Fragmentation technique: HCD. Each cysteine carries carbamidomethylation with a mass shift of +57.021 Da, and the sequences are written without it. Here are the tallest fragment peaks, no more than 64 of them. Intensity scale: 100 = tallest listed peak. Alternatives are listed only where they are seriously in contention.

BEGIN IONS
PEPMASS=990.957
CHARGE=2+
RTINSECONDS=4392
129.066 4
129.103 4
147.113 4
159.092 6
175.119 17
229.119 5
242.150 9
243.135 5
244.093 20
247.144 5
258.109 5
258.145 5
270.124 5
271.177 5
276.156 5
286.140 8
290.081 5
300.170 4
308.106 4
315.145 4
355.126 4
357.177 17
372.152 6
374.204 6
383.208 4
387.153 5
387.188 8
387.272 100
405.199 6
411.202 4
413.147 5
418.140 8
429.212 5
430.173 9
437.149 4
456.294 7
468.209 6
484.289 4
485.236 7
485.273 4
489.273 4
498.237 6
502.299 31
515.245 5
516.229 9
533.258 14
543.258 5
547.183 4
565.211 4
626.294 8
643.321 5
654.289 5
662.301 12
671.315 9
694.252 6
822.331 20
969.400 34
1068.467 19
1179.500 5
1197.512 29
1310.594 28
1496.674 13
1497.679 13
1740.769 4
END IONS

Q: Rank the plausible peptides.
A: AGIDQWLEVFCEQEEK
Assignment confidence: very strong, 99%

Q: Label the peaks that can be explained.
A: 969.400 y7, 1197.512 y9, 1310.594 y10, 822.331 y6, 244.093 DQ internal, 1068.467 y8, 357.177 b4, 533.258 y4, 1497.679 y11 M+1, 1496.674 y11, 662.301 y5, 430.173 DQW internal, 671.315 b6, 242.150 b3, 516.229 y4-NH3, 418.140 CEQ internal, 387.188 y3-H2O, 286.140 GID internal, 485.236 b5, 405.199 y3, 468.209 b5-NH3, 159.092 imm(W), 258.109 EQ internal, 258.145 y2-H2O, 276.156 y2, 229.119 ID internal, 429.212 WLE internal, 543.258 IDQW internal, 643.321 a6, 515.245 y4-H2O, 247.144 VF internal, 387.153 EQE internal, 654.289 b6-NH3, 243.135 LE internal, 1179.500 y9-H2O, 290.081 CE internal, 489.273 LEVF internal, 308.106 FC internal, 315.145 QW internal, 547.183 CEQE internal, 437.149 FCE internal, 565.211 FCEQ internal, 147.113 y1, 411.202 WLE-H2O internal, 129.066 b2, 300.170 WL internal, 129.103 y1-H2O

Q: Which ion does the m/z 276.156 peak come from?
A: The annotation at m/z 276.156 is y2, which stands for the last 2 residues (EK), charge 1+.

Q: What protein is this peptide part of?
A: DNA repair protein complementing XP-C cells (XPC, Q01831), residues 526 to 541.

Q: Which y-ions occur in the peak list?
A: y1, y2, y3, y4, y5, y6, y7, y8, y9, y10 and y11.

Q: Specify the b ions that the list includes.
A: b2, b3, b4, b5 and b6.